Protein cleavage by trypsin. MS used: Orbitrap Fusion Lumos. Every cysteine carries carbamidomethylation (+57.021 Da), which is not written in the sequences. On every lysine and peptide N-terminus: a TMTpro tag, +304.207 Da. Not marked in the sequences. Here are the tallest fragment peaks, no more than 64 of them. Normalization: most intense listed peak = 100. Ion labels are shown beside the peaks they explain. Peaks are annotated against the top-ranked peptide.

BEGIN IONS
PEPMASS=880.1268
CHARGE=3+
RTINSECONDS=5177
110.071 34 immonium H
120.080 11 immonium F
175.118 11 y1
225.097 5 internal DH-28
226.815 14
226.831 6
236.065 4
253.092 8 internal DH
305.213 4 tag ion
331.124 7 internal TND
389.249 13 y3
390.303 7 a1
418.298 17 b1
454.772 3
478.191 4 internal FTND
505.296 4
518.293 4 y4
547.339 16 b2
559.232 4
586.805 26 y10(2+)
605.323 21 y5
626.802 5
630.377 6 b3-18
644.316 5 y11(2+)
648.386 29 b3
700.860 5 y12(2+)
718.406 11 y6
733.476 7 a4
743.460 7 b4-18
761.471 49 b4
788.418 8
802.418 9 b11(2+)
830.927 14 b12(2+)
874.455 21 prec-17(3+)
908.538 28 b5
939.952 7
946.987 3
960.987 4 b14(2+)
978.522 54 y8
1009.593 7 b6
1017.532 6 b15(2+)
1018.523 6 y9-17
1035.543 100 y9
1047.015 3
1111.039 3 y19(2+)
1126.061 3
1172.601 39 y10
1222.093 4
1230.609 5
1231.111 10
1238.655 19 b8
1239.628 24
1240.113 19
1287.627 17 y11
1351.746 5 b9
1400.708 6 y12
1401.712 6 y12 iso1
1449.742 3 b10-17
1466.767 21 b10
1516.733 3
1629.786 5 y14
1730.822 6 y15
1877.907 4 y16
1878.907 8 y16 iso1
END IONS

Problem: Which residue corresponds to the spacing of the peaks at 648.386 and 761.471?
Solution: The observed gap, 113.085, agrees with the residue mass of leucine or isoleucine (L/I), 113.084.

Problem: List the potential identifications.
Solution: IETLFTNDLDHGPYISETLR
Probability: 0.99
Competing matches: none

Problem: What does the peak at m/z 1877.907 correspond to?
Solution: The signal at m/z 1877.907 is annotated y16: the last 16 residues (FTNDLDHGPYISETLR), charge 1+.

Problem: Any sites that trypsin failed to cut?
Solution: None were missed.

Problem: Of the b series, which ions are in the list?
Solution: b1, b2, b3, b4, b5, b6, b8, b9, b10, b11, b12, b14 and b15.

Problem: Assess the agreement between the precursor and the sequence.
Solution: The error is -1.0 ppm relative to the theoretical m/z of 880.1276.